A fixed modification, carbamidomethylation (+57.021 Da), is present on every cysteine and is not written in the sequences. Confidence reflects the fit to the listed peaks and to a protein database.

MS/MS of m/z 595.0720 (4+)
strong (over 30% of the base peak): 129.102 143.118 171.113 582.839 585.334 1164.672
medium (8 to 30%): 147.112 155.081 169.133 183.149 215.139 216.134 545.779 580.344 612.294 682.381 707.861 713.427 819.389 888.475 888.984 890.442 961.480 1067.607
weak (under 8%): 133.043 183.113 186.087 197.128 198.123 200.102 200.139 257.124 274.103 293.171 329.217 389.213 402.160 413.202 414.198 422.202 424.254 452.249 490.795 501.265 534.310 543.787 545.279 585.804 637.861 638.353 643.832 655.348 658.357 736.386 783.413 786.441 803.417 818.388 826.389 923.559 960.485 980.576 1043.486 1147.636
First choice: AVESSKPLSN(+0.98)AQPSGPLKPVGNAK - 90%; or AVESSKPLSNAQ(+0.98)PSGPLKPVGNAK - 5%
The doubt is over which residue is modified.
Molecular formula: C103H173N29O35; Theoretical neutral mass: 2376.2649 Da; Matched intensity: 72%; Cleavages seen: 12 of 23; Taxon: Homo sapiens
Explained peaks for the first candidate:
y1-H2O	129.102
a2	143.118
y1	147.112
internal-GP	155.081
internal-PV-CO	169.133
b2	171.113
internal-NA	186.087
internal-PV	197.128
internal-SK-H2O	198.123
internal-AQ	200.102
y2-H2O	200.139
internal-SK	216.134
internal-SN(+0.98)A	274.103
y6++	293.171
y4	389.213
internal-SN(+0.98)AQ	402.160
internal-PLSN(+0.98)	413.202
internal-PSGPL	452.249
y10++	490.795
y11++	534.310
internal-PSGPLK	580.344
y12++	582.839
y6	585.334
internal-PLSN(+0.98)AQ	612.294
y13-H2O++	637.861
y13-NH3++	638.353
y14++	682.381
y7	713.427
y22+++	736.386
y16++	783.413
y18++	888.475
y18++ iso1	888.984
y9	923.559
y10	980.576
y11	1067.607
y12-NH3	1147.636
y12	1164.672

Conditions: Sampled organism(s): Homo sapiens. For digestion, trypsin was used. Spectra were acquired by HCD fragmentation.